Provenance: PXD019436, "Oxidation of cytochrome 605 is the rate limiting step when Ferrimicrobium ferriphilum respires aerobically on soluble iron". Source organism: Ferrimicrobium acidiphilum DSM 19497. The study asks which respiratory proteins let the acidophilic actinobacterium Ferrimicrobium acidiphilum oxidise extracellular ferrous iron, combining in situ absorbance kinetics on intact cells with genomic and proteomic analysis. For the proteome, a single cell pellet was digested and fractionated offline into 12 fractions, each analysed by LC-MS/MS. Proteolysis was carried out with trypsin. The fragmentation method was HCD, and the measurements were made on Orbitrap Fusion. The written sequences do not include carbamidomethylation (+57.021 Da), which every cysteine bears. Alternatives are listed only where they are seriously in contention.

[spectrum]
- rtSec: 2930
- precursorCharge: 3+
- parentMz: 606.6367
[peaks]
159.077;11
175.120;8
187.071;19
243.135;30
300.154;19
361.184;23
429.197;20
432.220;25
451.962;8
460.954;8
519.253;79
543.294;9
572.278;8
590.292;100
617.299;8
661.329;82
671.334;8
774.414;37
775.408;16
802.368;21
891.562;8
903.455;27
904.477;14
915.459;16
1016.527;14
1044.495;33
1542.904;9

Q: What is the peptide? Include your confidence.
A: DALEIEMLELAASAADR
Probability correct: 99%

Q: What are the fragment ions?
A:
| m/z | ion |
|---|---|
| 175.120 | y1 |
| 361.184 | y3 |
| 432.220 | y4 |
| 519.253 | y5 |
| 590.292 | y6 |
| 661.329 | y7 |
| 774.414 | y8 |
| 903.455 | y9 |
| 187.071 | b2 |
| 300.154 | b3 |
| 429.197 | b4 |
| 802.368 | b7 |
| 915.459 | b8 |
| 1044.495 | b9 |
| 572.278 | y6-18 |
| 159.077 | a2 |
| 243.135 | int(LE) |

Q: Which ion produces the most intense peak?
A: m/z 590.292 is labelled y6, which refers to the last 6 residues (ASAADR), charge 1+.

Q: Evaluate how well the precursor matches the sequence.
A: The m/z should be 606.6365 in theory, so the error is +0.3 ppm.